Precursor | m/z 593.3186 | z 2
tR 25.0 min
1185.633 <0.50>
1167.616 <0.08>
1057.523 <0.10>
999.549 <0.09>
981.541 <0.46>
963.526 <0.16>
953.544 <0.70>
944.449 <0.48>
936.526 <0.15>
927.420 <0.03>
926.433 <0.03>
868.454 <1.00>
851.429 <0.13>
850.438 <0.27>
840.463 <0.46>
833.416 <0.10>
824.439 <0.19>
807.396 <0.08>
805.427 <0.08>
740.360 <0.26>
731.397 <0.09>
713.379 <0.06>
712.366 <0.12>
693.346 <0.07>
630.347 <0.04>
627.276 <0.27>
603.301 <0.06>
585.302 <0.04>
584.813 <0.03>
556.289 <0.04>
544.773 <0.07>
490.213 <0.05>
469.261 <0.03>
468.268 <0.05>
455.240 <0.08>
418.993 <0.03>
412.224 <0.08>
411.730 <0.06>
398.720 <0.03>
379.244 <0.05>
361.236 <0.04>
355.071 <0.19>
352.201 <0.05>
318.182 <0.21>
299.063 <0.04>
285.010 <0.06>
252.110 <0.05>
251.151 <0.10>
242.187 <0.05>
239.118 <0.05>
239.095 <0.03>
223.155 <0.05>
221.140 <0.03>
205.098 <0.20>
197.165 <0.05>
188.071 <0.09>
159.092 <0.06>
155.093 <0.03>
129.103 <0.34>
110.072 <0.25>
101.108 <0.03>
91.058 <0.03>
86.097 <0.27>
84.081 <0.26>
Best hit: KIHNHTHIW
Certainty: high
Mods: none
Elemental formula: C55H80N18O12
Precursor mass error: +2.0 ppm
Backbone bonds with an ion: 7 of 8
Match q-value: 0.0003
Protein match: Pre-mRNA-splicing factor SLU7 (SLU7, O95391)
Location: 424-432
Measured neutral mass: 1184.623 Da
Order taken from the database: K1-I2
Fragment matches: 84.081 K-NH3 immonium, 86.097 L/I immonium, 101.108 a1, 110.072 H immonium, 159.092 W immonium, 205.098 y1, 223.155 int. IH-CO, 242.187 b2, 251.151 int. IH, 252.110 int. HN, 318.182 y2, 352.201 int. THI, 361.236 b3-H2O, 379.244 b3, 455.240 y3, 490.213 int. HNHT, 556.289 y4, 630.347 b5, 693.346 y5, 713.379 b6-H2O, 731.397 b6, 807.396 y6, 840.463 a7, 850.438 b7-H2O, 851.429 b7-NH3, 868.454 b7, 926.433 y7-H2O, 927.420 y7-NH3, 944.449 y7, 953.544 a8, 963.526 b8-H2O, 981.541 b8, 1185.633 p

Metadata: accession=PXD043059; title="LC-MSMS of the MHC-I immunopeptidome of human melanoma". The sample was taken from Homo sapiens. The sample: extract: MHC class I immunoprecipitated peptides. No protease was used to prepare these peptides. Instrument = orbitrap.